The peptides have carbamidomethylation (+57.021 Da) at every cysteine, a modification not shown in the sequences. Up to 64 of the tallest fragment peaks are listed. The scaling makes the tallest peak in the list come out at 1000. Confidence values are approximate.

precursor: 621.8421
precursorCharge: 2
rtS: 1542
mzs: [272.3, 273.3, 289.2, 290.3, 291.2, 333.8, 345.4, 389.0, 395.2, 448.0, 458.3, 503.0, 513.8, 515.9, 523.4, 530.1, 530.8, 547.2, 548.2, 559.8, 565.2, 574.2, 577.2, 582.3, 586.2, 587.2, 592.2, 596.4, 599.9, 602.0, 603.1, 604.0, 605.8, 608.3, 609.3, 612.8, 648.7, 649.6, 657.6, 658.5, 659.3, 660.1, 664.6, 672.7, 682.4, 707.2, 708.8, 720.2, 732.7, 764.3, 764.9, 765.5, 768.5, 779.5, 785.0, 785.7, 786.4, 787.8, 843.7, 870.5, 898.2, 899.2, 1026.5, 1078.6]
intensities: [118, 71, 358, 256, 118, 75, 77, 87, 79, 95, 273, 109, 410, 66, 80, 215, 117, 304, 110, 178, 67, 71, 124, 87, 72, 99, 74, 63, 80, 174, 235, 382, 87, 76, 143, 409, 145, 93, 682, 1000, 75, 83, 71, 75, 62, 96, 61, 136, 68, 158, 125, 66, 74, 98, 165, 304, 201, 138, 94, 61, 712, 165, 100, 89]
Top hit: TDKLYVQFTK
Match probability: 0.95
PTMs: none; Molecular formula: C58H91N13O17; Precursor mass error: +3.3 ppm; Matched intensity: 25%; Bonds covered: 5 of 9; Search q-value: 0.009; Species: Trichococcus patagoniensis; Stretches of unproven order: T1-D2, Y5-V6, F8-K10
Peak assignments: y3 = 395.2; b4 = 458.3; y8^2 = 513.8; b5-H2O = 603.1; parent-H2O^2 = 612.8; b6 = 720.2; y6 = 785.0; y7 = 898.2; y7 13C = 899.2; y8 = 1026.5

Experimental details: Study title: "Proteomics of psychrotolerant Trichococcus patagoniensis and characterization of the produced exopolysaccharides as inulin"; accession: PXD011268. This sample is of Trichococcus patagoniensis origin. The sample: strain: DSM 18806T; material: cells; treatment: growth at 30 °C; extract: French press lysate, in-gel tryptic digest; fraction: gel slice b. Proteins were proteolysed with trypsin. Acquired on LTQ Orbitrap with CID. The fragment scans are low resolution (about ±0.5 m/z).